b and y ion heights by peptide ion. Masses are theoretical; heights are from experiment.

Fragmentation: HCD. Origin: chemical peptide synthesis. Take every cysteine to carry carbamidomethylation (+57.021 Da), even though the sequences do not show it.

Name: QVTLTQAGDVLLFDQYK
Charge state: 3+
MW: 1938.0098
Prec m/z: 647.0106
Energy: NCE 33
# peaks
147.113|326 y1+
228.134|131 b2+
329.182|75 b3+
700.330|152 y5+
813.414|76 y6+
1013.526|999 b10+
1126.610|187 b11+

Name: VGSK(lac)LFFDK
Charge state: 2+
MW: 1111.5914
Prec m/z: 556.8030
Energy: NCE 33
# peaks
147.113|216 y1+
157.097|246 b2+
244.129|70 b3+
262.140|362 y2+
409.208|422 y3+
426.237|82 b7++
435.242|53 y6++
444.245|43 b4+
478.758|57 y7++
507.269|37 y8++
556.277|589 y4+
557.329|32 b5+
669.361|576 y5+
704.398|9 b6+
851.466|75 b7+
869.477|200 y6+
956.509|333 y7+
1013.530|999 y8+

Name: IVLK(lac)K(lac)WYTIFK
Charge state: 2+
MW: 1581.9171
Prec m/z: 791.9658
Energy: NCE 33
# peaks
147.113|747 y1+
213.160|935 b2+
294.181|727 y2+
326.244|112 b3+
336.192|74 y5++
407.265|151 y3+
429.231|44 y6++
508.313|470 y4+
526.360|89 b4+
629.348|176 y8++
671.376|431 y5+
685.890|94 y9++
726.476|69 b5+
857.456|820 y6+
1057.572|999 y7+
1257.688|582 y8+
1370.772|623 y9+
1469.840|71 y10+

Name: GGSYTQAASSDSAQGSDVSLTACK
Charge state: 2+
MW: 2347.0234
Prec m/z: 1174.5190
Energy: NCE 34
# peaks
147.113|115 y1+
202.082|159 b3+
307.143|751 y2+
365.146|71 b4+
378.181|519 y3+
466.193|243 b5+
479.228|871 y4+
592.312|387 y5+
594.252|94 b6+
665.289|129 b7+
679.344|999 y6+
736.326|90 b8+
778.413|419 y7+
893.440|226 y8+
980.472|170 y9+
1037.493|769 y10+
1165.552|149 y11+
1236.589|223 y12+
1323.621|388 y13+
1438.648|173 y14+
1525.680|205 y15+
1612.712|447 y16+
1683.749|312 y17+
1754.786|192 y18+

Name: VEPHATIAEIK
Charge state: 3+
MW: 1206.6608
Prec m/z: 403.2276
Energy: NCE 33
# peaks
147.113|999 y1+
229.118|301 b2+
260.197|965 y2+
287.184|30 y5++
318.161|32 b6++
389.239|108 y3+
441.756|659 y8++
460.277|305 y4+
463.230|61 b4+
490.282|88 y9++
573.361|121 y5+
635.315|28 b6+
674.408|294 y6+
745.445|580 y7+
882.504|148 y8+

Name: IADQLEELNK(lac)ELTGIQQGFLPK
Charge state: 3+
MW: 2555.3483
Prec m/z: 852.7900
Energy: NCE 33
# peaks
147.113|391 y1+
185.128|211 b2+
244.166|999 y2+
300.155|149 b3+
357.250|267 y3+
428.214|346 b4+
541.298|153 b5+
561.340|229 y5+
613.817|177 b10++
670.341|93 b6+
689.398|115 y6+
785.404|239 b13++
799.383|230 b7+
817.457|204 y7+
912.467|145 b8+
930.541|110 y8+
987.562|424 y9+
1026.510|123 b9+
1088.610|461 y10+
1201.694|202 y11+

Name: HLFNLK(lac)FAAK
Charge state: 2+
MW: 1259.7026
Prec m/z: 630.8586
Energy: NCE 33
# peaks
147.113|639 y1+
218.150|233 y2+
251.150|999 b2+
289.187|200 y3+
398.219|54 b3+
413.235|110 b6++
436.255|290 y4+
512.262|93 b4+
625.346|133 b5+
636.372|132 y5+
749.456|87 y6+
825.462|216 b6+
863.499|130 y7+
972.530|113 b7+
1010.567|801 y8+
1043.567|104 b8+
1123.651|281 y9+